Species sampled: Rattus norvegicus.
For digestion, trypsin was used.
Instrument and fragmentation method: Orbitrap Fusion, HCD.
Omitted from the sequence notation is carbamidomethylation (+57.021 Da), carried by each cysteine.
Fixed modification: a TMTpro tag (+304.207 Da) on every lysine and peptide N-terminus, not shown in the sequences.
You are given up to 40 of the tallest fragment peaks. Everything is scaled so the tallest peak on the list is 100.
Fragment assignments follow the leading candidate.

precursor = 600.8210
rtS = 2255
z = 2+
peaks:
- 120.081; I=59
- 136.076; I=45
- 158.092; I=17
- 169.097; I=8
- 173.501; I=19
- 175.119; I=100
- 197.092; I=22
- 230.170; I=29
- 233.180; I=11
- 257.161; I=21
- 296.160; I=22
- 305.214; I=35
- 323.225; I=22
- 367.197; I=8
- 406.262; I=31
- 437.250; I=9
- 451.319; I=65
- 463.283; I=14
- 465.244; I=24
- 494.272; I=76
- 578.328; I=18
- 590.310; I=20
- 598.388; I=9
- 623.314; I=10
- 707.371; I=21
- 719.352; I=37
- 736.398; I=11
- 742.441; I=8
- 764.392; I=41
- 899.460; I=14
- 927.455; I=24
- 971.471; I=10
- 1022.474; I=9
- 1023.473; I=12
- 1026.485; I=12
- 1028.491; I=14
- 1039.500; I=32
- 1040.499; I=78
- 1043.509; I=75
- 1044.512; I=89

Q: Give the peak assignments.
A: 136.076 imm Y | 158.092 y1-NH3 | 175.119 y1 | 257.161 y2-NH3 | 305.214 whole tag | 437.250 y3 | 465.244 b1 | 494.272 y4 | 578.328 b2 | 623.314 y5 | 707.371 b3 | 736.398 y6 | 764.392 b4 | 899.460 a5 | 927.455 b5

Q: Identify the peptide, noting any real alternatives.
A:
* CLEGYVR (0.99)

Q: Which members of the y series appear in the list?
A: y1, y3, y4, y5 and y6.

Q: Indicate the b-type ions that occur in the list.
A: b1, b2, b3, b4 and b5.

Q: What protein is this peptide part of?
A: Multiple epidermal growth factor-like domains protein 9 (Megf9, A6J807), residues 434 to 440.

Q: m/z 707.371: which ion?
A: The annotation at m/z 707.371 is b3, which stands for the first 3 residues (CLE), charge 1+.